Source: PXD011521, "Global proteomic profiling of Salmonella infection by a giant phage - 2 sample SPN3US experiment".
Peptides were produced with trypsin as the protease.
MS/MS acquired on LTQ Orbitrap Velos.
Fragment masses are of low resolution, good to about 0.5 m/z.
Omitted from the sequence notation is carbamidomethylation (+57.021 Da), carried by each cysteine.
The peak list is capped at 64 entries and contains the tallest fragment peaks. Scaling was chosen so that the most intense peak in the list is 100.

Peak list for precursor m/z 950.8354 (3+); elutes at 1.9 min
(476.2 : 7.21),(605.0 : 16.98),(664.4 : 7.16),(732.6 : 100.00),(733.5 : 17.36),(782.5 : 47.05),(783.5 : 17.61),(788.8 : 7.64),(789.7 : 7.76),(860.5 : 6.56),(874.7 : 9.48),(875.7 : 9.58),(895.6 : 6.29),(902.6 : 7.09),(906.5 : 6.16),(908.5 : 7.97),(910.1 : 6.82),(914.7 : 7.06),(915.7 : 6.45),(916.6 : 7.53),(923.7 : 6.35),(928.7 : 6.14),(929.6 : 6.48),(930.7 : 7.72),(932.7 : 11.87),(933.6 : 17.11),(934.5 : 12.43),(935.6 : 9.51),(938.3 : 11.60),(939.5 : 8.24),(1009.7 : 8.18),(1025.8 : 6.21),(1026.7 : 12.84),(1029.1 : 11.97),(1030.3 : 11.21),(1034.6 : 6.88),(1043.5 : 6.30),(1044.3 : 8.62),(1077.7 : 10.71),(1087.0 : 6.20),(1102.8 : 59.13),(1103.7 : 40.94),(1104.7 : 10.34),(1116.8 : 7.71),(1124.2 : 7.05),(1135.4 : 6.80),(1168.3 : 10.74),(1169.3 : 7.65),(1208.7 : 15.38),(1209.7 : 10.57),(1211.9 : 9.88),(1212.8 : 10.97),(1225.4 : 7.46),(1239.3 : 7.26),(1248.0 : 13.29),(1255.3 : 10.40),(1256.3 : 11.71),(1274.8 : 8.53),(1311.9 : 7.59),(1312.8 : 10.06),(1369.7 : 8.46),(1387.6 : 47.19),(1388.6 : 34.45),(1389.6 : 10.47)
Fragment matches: 605.0 -> y11++ or b6, 732.6 -> y14++, 782.5 -> y7, 783.5 -> y7 13C, 788.8 -> y15++, 895.6 -> y8, 910.1 -> y17++, 929.6 -> y18-H2O++, 938.3 -> y18++, 1043.5 -> y20++, 1208.7 -> y11, 1209.7 -> y11 13C, 1248.0 -> y23++, 1274.8 -> b12, 1369.7 -> b13-H2O, 1387.6 -> b13, 1388.6 -> b13 13C
Top candidate: DAGITFCPLGELLPASPESLPLGQIVR (0.90)
Explained intensity: 42%